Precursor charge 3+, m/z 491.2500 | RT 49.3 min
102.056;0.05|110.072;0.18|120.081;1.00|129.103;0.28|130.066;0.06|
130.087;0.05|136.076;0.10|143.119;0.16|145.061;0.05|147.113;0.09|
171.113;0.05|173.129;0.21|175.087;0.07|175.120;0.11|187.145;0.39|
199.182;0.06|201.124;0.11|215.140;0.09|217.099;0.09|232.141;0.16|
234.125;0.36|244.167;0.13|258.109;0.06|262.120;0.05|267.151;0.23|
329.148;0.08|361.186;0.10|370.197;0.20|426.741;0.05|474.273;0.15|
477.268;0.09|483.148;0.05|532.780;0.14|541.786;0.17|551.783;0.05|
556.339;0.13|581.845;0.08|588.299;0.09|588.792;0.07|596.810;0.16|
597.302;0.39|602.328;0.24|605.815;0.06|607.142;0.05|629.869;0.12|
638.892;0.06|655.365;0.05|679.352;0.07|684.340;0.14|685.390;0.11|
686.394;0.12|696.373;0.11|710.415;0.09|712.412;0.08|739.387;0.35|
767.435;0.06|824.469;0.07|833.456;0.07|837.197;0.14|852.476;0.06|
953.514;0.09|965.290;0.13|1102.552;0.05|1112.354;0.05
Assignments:
y1 175.120
y2 232.141
y3 361.186
y4 474.273
y5 602.328
y6 739.387
y6^2 370.197
y7 852.476
y7^2 426.741
y8 953.514
y8^2 477.268
y9^2 541.786
y10^2 605.815
y11^2 679.352
b2 262.120
y9-H2O^2 532.780
y10-H2O^2 596.810
y10-NH3^2 597.302
a2 234.125
int TI-CO 187.145
int TI 215.140
int QE 258.109
E immonium 102.056
H immonium 110.072
F immonium 120.081
Ranking: {"NFQETIHQLEGR": "99%"}
PTMs: none
Chemical formula: C63H98N20O21
Theoretical neutral mass: 1470.7215 Da
Precursor error: +4.5 ppm
Bonds covered: 11 of 11
Protein: TNF receptor-associated factor 6 (TRAF6, Q9Y4K3)
Residues: 294-305
Taxon: Homo sapiens
Residues the ladder does not order: none

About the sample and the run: Derived from Homo sapiens. Digestion protease: trypsin. MS2 spectra: HCD, acquired on Orbitrap Fusion.